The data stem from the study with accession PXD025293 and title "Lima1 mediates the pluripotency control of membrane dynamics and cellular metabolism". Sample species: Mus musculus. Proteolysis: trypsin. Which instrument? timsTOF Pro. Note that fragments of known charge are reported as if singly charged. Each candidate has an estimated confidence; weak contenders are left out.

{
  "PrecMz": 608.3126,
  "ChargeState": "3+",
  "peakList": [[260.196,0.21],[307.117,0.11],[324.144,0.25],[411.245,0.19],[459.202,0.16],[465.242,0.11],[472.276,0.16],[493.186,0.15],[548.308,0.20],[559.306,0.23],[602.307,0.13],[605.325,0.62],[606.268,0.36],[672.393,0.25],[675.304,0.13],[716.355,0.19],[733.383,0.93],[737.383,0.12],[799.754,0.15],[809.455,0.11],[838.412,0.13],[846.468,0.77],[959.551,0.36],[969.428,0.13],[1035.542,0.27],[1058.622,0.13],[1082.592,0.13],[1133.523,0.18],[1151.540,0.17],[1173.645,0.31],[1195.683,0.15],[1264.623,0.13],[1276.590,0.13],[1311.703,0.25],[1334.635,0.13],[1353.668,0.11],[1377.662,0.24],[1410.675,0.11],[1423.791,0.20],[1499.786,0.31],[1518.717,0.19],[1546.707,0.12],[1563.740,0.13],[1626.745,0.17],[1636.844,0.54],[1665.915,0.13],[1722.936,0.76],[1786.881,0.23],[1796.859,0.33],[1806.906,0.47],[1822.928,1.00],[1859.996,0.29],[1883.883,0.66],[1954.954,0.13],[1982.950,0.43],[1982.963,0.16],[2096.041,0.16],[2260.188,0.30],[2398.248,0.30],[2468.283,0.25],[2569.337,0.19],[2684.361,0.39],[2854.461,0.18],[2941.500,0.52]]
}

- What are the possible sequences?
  {"WHGFFLPEHISPDLK": "99%"}

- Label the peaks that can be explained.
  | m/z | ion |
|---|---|
| 1822.928 | parent |
| 1636.844 | y14 |
| 1499.786 | y13 |
| 1035.542 | y9 |
| 324.144 | b2 |
| 672.393 | y6 |
| 559.306 | y5 |
| 260.196 | y2 |
| 1133.523 | b9-H2O |
| 1151.540 | b9 |
| 472.276 | y4 |
| 602.307 | parent-H2O³⁺ |
| 1563.740 | b13 |
| 675.304 | b5 |
| 1264.623 | b10 |
| 809.455 | y7 |